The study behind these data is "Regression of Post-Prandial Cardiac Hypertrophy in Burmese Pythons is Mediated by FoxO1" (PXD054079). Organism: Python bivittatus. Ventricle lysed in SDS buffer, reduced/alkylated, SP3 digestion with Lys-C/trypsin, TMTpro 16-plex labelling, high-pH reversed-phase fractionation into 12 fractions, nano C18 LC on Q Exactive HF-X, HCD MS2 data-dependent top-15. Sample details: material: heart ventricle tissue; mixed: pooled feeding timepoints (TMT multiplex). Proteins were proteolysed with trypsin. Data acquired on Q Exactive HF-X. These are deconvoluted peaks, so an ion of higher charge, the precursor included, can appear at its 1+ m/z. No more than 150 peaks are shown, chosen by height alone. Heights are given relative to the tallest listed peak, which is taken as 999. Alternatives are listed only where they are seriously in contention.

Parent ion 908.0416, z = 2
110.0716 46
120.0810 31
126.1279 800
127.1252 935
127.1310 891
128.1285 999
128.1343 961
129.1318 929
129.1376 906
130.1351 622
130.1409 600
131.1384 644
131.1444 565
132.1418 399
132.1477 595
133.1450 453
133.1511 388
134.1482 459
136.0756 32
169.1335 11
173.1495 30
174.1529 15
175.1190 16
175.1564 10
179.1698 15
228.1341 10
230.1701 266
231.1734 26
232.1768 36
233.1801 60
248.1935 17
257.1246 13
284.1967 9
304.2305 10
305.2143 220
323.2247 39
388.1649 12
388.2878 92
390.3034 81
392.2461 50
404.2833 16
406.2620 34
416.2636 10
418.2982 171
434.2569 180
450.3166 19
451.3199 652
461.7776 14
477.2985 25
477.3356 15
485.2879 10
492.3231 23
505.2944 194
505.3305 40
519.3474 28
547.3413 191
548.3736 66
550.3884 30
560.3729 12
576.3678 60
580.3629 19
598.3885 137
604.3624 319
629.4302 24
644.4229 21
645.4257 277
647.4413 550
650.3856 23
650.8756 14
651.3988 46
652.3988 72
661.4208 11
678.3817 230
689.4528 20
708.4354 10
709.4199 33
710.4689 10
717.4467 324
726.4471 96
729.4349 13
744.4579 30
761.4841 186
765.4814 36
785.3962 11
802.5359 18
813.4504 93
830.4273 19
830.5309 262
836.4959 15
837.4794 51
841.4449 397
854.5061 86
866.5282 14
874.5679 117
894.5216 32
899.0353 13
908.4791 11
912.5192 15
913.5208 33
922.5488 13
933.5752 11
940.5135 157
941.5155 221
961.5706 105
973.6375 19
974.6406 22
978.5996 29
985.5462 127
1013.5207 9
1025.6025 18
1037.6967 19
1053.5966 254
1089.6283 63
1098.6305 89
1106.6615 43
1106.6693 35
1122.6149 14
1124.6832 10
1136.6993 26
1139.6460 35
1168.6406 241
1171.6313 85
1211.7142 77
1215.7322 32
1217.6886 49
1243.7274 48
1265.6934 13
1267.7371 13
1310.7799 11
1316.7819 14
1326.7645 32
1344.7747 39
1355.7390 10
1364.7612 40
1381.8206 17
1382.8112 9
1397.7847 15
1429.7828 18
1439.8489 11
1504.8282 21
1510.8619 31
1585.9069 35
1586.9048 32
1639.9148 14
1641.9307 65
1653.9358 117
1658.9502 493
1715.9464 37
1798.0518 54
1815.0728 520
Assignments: 120.0810: Imm-F, 126.1279: reporter ion, 127.1252: reporter ion, 127.1310: reporter ion, 128.1285: reporter ion, 128.1343: reporter ion, 129.1318: reporter ion, 129.1376: reporter ion, 130.1351: reporter ion, 130.1409: reporter ion, 131.1384: reporter ion, 131.1444: reporter ion, 132.1418: reporter ion, 132.1477: reporter ion, 133.1450: reporter ion, 133.1511: reporter ion, 134.1482: reporter ion, 284.1967: internal AVL, 305.2143: tag ion, 388.1649: internal MQQ, 406.2620: a1+, 434.2569: b1+, 451.3199: y1+, 477.2985: a2+, 505.2944: b2+, 576.3678: a3+, 598.3885: y2+, 604.3624: b3+, 689.4528: a4+, 708.4354: y3-H2O+, 709.4199: y3-NH3+, 717.4467: b4+, 726.4471: y3+, 802.5359: a5+, 830.5309: b5+, 836.4959: y4-H2O+, 837.4794: y4-NH3+, 854.5061: y4+, 899.0353: precursor-H2O++, 933.5752: a6+, 961.5706: b6+, 985.5462: y5+, 1089.6283: b7+, 1098.6305: y6+, 1211.7142: y7+, 1217.6886: b8+, 1310.7799: y8+, 1364.7612: b9+, 1381.8206: y9+, 1815.0728: precursor+
What it could be:
* [TMTpro]-EAVLLMQQFK[TMTpro] [0.99]
Mods: a TMTpro tag on the N-terminus and a TMTpro tag on K10
Calculated mass: 1814.0621 Da
Intensity explained: 71%
Source protein: D-2-hydroxyglutarate dehydrogenase, mitochondrial (D2HGDH, A0A9F5J7K6)
Protein positions: 568-577
Observed mass: 1814.069 Da
Residues whose order the peaks leave open: none